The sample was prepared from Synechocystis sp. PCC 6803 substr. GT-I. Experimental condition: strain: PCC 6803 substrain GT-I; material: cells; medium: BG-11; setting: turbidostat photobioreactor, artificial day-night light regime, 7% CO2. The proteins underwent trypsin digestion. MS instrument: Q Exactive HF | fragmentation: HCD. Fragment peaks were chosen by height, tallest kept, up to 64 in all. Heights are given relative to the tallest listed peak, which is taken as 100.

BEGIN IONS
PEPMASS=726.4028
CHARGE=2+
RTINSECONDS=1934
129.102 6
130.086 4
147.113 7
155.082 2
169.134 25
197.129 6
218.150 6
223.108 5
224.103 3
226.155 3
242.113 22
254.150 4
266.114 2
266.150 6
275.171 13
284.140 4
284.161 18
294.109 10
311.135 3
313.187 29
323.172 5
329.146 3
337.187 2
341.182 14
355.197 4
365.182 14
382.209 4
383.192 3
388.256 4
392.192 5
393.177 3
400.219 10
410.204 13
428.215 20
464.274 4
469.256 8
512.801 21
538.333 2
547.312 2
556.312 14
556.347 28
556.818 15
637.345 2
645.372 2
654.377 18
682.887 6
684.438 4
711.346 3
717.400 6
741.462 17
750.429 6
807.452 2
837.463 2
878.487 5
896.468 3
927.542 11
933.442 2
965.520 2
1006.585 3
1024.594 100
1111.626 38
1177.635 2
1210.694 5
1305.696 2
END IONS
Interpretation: SGPVSPWGKPALGAK (prob. 0.99)
PTMs: none; Elemental formula: C67H106N18O18; Calculated monoisotopic mass: 1450.7932 Da; Mass error: -1.5 ppm; Explained intensity: 86%; Protein: Large ribosomal subunit protein uL2 (rplB, P73317); Location: 244-258
Peak annotations: 129.102 [y1-H2O], 130.086 [y1-NH3], 147.113 [y1], 155.082 [internal-GP], 169.134 [internal-PV-CO], 197.129 [internal-PV], 218.150 [y2], 224.103 [b3-H2O], 226.155 [internal-KP], 242.113 [b3], 254.150 [internal-GPV], 266.150 [internal-PVS-H2O], 275.171 [y3], 284.140 [internal-PW], 284.161 [internal-PVS], 313.187 [a4], 323.172 [b4-H2O], 341.182 [b4], 388.256 [y4], 400.219 [a5], 410.204 [b5-H2O], 428.215 [b5], 464.274 [y9++], 469.256 [internal-PWGK], 512.801 [y10++], 547.312 [y11-H2O++], 556.312 [y11++], 556.347 [y6], 556.818 [y11++ M+1], 637.345 [internal-PWGKPA], 645.372 [y13-H2O++], 654.377 [y13++], 682.887 [y14++], 684.438 [y7], 711.346 [b7], 717.400 [precursor-H2O++], 741.462 [y8], 896.468 [b9], 927.542 [y9], 1024.594 [y10], 1111.626 [y11], 1177.635 [b12], 1210.694 [y12], 1305.696 [b14]